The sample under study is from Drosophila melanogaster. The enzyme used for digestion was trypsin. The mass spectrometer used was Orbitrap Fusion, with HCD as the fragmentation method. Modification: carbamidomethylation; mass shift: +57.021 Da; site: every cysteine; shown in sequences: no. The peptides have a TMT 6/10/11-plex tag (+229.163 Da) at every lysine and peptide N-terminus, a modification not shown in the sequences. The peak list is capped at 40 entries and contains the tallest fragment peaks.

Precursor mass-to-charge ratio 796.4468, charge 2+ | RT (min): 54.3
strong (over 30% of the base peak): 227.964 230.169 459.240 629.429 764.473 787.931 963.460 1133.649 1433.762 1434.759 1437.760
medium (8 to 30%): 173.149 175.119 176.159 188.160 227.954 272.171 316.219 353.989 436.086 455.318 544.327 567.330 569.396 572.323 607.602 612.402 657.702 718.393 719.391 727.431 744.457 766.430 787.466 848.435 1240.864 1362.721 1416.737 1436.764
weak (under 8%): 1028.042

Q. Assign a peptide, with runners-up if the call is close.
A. NDLFEDKPR (0.99)

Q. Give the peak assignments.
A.
| m/z | ion |
|---|---|
| 175.119 | y1 |
| 230.169 | cleaved tag |
| 272.171 | y2 |
| 316.219 | a1 |
| 455.318 | internal KP |
| 459.240 | b2 |
| 544.327 | a3 |
| 567.330 | y7^2 |
| 572.323 | b3 |
| 612.402 | y3-NH3 |
| 629.429 | y3 |
| 719.391 | b4 |
| 727.431 | y4-NH3 |
| 744.457 | y4 |
| 787.931 | precursor-NH3^2 |
| 848.435 | b5 |
| 963.460 | b6 |
| 1133.649 | y7 |

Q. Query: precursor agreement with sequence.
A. The computed m/z is 796.4459; the error is therefore +1.2 ppm.

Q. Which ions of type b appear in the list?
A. b2, b3, b4, b5 and b6.

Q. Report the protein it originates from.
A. Hsc70Cb, isoform G (Hsp110, M9MSL3), residues 186 to 194.